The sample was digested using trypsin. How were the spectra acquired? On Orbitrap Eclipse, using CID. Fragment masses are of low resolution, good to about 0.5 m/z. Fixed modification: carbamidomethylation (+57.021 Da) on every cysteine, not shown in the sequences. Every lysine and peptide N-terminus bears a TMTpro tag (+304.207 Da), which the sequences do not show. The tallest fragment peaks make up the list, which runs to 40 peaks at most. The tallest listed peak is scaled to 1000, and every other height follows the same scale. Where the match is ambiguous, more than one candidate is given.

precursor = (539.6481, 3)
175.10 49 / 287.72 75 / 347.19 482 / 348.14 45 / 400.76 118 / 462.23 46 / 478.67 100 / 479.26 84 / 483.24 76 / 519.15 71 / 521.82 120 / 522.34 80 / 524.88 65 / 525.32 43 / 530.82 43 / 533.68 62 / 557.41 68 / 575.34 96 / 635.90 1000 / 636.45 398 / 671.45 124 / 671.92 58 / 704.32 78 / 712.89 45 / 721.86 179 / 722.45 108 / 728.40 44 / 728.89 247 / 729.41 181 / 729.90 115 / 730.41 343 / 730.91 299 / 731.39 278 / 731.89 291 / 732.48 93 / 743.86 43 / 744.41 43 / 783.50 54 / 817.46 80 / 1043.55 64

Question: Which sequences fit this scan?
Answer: LRPEIEIDATR - very strong, 99%

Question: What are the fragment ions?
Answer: 635.90 -> b(8)²⁺, 347.19 -> y(3), 721.86 -> b(10)²⁺, 671.45 -> b(3) or b(9)²⁺, 521.82 -> b(6)²⁺, 575.34 -> y(5), 817.46 -> y(7), 704.32 -> y(6), 287.72 -> b(2)²⁺, 557.41 -> b(2)-NH3, 1043.55 -> y(9), 533.68 -> precursor-H2O³⁺, 783.50 -> b(4)-NH3, 175.10 -> y(1), 462.23 -> y(4), 712.89 -> b(10)-H2O²⁺